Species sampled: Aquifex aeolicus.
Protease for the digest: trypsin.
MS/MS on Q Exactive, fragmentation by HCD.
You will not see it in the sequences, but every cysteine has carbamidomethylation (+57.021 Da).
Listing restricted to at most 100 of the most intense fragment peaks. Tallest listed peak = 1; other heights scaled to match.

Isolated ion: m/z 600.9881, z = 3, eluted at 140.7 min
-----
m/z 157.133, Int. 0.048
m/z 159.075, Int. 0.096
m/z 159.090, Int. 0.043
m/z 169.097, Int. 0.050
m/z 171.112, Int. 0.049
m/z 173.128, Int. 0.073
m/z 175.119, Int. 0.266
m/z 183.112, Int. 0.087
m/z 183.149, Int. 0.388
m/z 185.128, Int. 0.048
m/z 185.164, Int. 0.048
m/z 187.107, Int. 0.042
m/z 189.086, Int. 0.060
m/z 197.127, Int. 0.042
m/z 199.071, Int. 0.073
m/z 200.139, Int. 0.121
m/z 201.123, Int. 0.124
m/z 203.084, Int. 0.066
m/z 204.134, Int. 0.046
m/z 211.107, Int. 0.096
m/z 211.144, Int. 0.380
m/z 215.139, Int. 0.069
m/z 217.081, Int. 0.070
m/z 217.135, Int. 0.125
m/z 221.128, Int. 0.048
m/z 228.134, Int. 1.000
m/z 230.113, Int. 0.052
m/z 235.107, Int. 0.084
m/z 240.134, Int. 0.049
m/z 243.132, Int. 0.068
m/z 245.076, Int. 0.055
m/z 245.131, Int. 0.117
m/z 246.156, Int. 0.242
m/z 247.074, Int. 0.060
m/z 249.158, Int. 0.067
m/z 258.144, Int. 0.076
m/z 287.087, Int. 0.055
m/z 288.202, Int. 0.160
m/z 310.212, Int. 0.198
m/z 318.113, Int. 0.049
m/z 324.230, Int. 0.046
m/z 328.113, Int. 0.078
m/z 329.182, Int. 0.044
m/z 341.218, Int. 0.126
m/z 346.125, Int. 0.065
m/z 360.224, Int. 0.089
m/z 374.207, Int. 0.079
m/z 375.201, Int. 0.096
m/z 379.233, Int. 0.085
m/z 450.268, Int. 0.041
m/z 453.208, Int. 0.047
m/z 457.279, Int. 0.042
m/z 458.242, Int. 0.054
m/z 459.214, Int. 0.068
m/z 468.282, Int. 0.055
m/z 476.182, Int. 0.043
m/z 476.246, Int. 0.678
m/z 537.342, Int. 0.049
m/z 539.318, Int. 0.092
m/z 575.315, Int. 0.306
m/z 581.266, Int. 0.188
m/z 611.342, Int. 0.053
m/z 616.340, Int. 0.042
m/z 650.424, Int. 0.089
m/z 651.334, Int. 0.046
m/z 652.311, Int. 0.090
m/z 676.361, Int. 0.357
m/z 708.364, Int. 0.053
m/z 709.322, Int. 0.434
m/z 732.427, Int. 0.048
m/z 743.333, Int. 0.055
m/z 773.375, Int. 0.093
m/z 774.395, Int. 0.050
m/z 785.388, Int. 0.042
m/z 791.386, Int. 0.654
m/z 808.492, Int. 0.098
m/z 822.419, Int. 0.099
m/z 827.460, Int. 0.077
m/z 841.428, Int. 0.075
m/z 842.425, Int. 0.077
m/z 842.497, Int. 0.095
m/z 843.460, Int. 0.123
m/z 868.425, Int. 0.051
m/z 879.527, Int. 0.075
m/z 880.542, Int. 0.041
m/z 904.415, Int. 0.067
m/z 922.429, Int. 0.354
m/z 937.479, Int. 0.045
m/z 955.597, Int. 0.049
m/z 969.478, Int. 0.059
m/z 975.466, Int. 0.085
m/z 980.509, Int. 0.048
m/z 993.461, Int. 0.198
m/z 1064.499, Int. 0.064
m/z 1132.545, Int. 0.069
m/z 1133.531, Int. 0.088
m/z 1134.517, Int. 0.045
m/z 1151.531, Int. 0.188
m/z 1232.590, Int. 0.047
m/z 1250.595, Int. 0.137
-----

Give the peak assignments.
mz,ion
175.119,y1 +R
246.156,y2 +A
375.201,y3 +E
476.246,y4 +T
575.315,y5 +V
676.361,y6 +T
791.386,y7 +D
922.429,y8 +M
993.461,y9 +A
1064.499,y10 +A
1151.531,y11 +S
1250.595,y12 +V
228.134,b2 +LN
341.218,b3 +I
650.424,b6 +PIV
808.492,b8 +SA
879.527,b9 +A
459.214,y4-NH3
230.113,y4-NH3²⁺
773.375,y7-H2O
904.415,y8-H2O
453.208,y8-NH3²⁺
975.466,y9-H2O
1133.531,y11-H2O
1134.517,y11-NH3
1232.590,y12-H2O
211.107,b2-NH3
200.139,a2
159.075,internal SA
169.097,internal VS-H2O
173.128,internal TV-CO
183.112,internal TV-H2O
183.149,internal IP-CO
187.107,internal VS
189.086,internal DT-CO
199.071,internal DT-H2O
201.123,internal TV
203.084,internal AM
211.144,internal IP
217.081,internal DT
240.134,internal VSA-H2O
247.074,internal MD
258.144,internal VSA
310.212,internal PIV
318.113,internal AMD
324.230,internal IPI
329.182,internal VSAA
468.282,internal PIVSA
539.318,internal PIVSAA

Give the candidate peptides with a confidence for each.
{"LNIPIVSAAMDTVTEAR": "confident"}

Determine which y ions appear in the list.
y1, y2, y3, y4, y5, y6, y7, y8, y9, y10, y11 and y12.

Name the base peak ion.
That's b2 at m/z 228.134, in other words the first 2 residues (LN), charge 1+.

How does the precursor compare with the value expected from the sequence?
Theoretical m/z = 600.9890, thus error = -1.5 ppm.